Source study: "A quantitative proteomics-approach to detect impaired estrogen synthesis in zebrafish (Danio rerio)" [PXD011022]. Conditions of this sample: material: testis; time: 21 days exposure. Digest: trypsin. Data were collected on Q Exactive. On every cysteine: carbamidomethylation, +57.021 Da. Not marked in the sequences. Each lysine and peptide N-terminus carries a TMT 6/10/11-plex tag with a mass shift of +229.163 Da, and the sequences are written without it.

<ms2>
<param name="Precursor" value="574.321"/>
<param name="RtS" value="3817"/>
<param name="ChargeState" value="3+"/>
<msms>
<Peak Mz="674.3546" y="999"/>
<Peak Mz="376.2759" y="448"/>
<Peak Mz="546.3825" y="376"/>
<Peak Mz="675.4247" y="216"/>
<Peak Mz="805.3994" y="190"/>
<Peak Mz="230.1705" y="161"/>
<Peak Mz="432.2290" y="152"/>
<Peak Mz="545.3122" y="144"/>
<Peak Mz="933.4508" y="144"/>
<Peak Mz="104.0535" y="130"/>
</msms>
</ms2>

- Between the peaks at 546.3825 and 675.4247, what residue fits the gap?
  Observed difference: 129.0422. Matching residue: glutamate (E). Residue mass: 129.0426.

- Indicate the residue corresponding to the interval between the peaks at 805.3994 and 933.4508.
  Here the gap is 128.0514, a match for glutamine (Q) with its residue mass of 128.0586.

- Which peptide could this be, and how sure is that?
  SDLEMQIEGLK
P(correct): 0.99
Not ruled out: nothing close

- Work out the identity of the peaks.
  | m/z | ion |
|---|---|
| 104.0535 | imm. M |
| 230.1705 | cleaved tag |
| 376.2759 | y1+ |
| 432.2290 | b2+ |
| 545.3122 | b3+ |
| 546.3825 | y3+ |
| 674.3546 | b4+ |
| 675.4247 | y4+ |
| 805.3994 | b5+ |
| 933.4508 | b6+ |